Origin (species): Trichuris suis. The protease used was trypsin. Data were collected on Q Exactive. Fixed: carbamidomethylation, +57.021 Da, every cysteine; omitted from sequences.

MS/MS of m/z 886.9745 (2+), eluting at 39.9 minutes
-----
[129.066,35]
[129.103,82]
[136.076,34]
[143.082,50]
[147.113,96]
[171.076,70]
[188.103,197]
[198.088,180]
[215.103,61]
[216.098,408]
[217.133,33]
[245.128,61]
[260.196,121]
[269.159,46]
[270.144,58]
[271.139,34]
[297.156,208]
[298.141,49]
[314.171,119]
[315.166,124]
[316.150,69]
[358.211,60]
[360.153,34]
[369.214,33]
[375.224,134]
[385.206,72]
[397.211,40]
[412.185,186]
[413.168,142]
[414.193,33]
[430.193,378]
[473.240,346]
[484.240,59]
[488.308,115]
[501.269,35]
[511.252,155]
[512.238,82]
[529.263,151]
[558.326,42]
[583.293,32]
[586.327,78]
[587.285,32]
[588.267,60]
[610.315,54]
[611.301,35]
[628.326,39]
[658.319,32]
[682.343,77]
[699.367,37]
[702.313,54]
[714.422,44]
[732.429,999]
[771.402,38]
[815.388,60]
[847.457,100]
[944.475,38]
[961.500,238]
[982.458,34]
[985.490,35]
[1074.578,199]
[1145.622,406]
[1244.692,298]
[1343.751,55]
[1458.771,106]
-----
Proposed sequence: NTVDVVAINDPFLDLK
Match confidence: 0.99
Alternatives: none found
Modifications: none | Chemical formula: C80H129N19O26 | Precursor error: -0.7 ppm | Bond coverage: 13 of 15 | Protein: Glyceraldehyde-3-phosphate dehydrogenase (M513_04068, A0A085MD54) | Residues: 26-41 | Organism: Trichuris suis | Order taken from the database: N1-T2, P11-F12
Annotated peaks: 129.103 -> y1-H2O; 147.113 -> y1; 188.103 -> a2; 198.088 -> b2-H2O; 215.103 -> int(VD); 216.098 -> b2; 217.133 -> int(PF-CO); 245.128 -> int(PF); 260.196 -> y2; 297.156 -> b3-H2O; 298.141 -> b3-NH3; 314.171 -> int(VDV); 315.166 -> b3; 316.150 -> int(TVD); 358.211 -> int(PFL); 360.153 -> int(DPF); 375.224 -> y3; 385.206 -> int(DVVA); 412.185 -> b4-H2O; 413.168 -> b4-NH3; 430.193 -> b4; 473.240 -> int(DPFL); 488.308 -> y4; 501.269 -> a5; 511.252 -> b5-H2O; 512.238 -> b5-NH3; 529.263 -> b5; 586.327 -> int(PFLDL); 610.315 -> b6-H2O; 611.301 -> b6-NH3; 628.326 -> b6; 682.343 -> b7-NH3; 699.367 -> b7; 714.422 -> y6-H2O; 732.429 -> y6; 847.457 -> y7; 944.475 -> y8-NH3; 961.500 -> y8; 1074.578 -> y9; 1145.622 -> y10; 1244.692 -> y11; 1343.751 -> y12; 1458.771 -> y13